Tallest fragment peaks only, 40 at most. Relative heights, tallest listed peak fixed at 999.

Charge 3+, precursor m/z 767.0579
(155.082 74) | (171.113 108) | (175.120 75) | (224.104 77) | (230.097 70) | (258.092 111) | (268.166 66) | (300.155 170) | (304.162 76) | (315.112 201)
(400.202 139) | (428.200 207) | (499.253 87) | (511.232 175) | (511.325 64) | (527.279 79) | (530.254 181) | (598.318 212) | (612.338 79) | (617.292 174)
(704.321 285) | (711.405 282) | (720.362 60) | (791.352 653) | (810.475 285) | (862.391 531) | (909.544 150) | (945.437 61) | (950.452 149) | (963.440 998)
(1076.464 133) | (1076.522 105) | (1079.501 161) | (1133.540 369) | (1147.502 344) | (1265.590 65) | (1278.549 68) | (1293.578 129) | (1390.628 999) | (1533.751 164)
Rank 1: VAEVQAIVVPC(+57.02)GITASSSPEER (firm, 99%)
Chemical formula: C97H163N27O35S; Calculated monoisotopic mass: 2298.1526 Da; Error: -0.3 ppm; Measured neutral mass: 2298.152 Da
Peak identities: {"171.113": "b2", "175.120": "y1", "230.097": "PC(+57.02)-CO internal", "258.092": "PC(+57.02) internal", "300.155": "b3", "304.162": "y2", "315.112": "PC(+57.02)G internal", "428.200": "PC(+57.02)GI internal", "527.279": "b5", "530.254": "y4", "598.318": "b6", "617.292": "y5", "704.321": "y6", "711.405": "b7", "791.352": "y7", "810.475": "b8", "862.391": "y8", "909.544": "b9", "945.437": "y9-H2O", "963.440": "y9", "1076.522": "y10", "1133.540": "y11", "1293.578": "y12", "1390.628": "y13"}

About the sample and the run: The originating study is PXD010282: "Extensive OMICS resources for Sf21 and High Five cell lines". Species in the dataset: Spodoptera frugiperda and Trichoplusia ni. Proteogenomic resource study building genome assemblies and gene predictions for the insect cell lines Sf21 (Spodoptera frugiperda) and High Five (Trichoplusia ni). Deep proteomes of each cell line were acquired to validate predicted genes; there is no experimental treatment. Sample details: strain: High Five; material: cells; extract: tryptic peptides, high pH reversed-phase prefractionated; method: MaxQuant Andromeda peak list, HCD FTMS. enzyme=trypsin. Charge deconvolution was applied to those fragments whose charge was readable.